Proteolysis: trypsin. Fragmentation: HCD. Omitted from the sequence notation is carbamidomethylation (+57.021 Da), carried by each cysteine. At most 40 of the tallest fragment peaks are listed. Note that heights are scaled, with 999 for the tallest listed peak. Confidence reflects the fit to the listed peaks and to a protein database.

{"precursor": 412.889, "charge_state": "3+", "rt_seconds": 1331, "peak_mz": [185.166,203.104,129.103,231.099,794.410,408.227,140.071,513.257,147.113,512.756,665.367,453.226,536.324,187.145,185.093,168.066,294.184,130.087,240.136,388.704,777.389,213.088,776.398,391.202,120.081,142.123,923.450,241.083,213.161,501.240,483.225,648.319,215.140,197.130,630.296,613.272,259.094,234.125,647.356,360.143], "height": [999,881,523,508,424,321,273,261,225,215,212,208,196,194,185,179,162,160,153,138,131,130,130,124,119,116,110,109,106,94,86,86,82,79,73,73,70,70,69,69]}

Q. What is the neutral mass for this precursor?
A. With 1.00728 as the proton mass, (m/z − 1.00728) × 3 = 1235.645 Da.

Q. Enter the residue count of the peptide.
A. The peptide has 10 residues.

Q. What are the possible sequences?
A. VITEEEKNFK (0.99)

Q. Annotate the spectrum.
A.
y1 147.113
y2 294.184
y3 408.227
y4 536.324
y5 665.367
y6 794.410
y7 923.450
y8^2 512.756
b2 213.161
y1-H2O 129.103
y1-NH3 130.087
y3-NH3 391.202
y5-H2O 647.356
y6-H2O 776.398
y6-NH3 777.389
y6-H2O^2 388.704
y7-H2O^2 453.226
a2 185.166
IT-CO internal 187.145
IT-H2O internal 197.130
TE-CO internal 203.104
TE-H2O internal 213.088
IT internal 215.140
TE internal 231.099
EE-H2O internal 241.083
EE internal 259.094
TEE internal 360.143
imm(F) 120.081
y8^2 iso1 513.257

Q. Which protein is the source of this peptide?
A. Large ribosomal subunit protein eL13 (Rpl13, P47963), residues 168 to 177.

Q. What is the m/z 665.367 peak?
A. m/z 665.367: y5, the last 5 residues (EKNFK), charge 1+.